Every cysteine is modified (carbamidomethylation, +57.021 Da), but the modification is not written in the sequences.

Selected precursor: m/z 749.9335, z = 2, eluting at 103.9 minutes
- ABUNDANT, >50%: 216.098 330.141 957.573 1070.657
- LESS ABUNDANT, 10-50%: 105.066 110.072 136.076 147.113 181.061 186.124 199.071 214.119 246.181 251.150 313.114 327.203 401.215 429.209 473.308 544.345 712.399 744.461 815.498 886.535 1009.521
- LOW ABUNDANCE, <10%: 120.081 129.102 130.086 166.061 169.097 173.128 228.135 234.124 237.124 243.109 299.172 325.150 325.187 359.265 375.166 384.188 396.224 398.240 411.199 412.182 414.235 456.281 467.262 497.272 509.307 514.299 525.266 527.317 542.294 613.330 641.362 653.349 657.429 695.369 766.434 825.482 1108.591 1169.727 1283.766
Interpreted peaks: 147.113 y1 | 246.181 y2 | 359.265 y3 | 473.308 y4 | 544.345 y5 | 657.429 y6 | 744.461 y7 | 815.498 y8 | 886.535 y9 | 957.573 y10 | 1070.657 y11 | 1169.727 y12 | 1283.766 y13 | 216.098 b2 | 330.141 b3 | 429.209 b4 | 542.294 b5 | 613.330 b6 | 129.102 y1-H2O | 130.086 y1-NH3 | 456.281 y4-NH3 | 527.317 y5-NH3 | 199.071 b2-NH3 | 313.114 b3-NH3 | 411.199 b4-H2O | 412.182 b4-NH3 | 525.266 b5-NH3 | 401.215 a4 | 514.299 a5 | 186.124 internal NV-CO | 214.119 internal NV | 228.135 internal NI | 243.109 internal QN | 299.172 internal IAN | 327.203 internal NVL | 398.240 internal NVLA
Best candidate: SQNVLAAASIANIVK (prob. 0.99)
Precursor mass error: +0.6 ppm; Bond coverage: 13 of 14; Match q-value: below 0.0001; Protein match: T-complex protein 1 subunit alpha (tcp1, A0A8P4G7X0); Position in protein: 22-36; Organism: Dicentrarchus labrax

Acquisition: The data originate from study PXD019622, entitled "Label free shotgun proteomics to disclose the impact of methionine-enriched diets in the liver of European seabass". The sample was obtained from Dicentrarchus labrax. Liver protein extracted in urea/thiourea/CHAPS, 2-D cleanup, SP3 preparation, Trypsin/LysC digestion; nanoLC on 50 cm C18 EASY-Spray column coupled to Q Exactive, positive DDA top-10 HCD; TOP3 precursor-intensity label-free quantification. Conditions of this sample: material: liver; time: 85 days of feeding. Enzyme used for proteolysis: trypsin. Spectra were acquired on Q Exactive.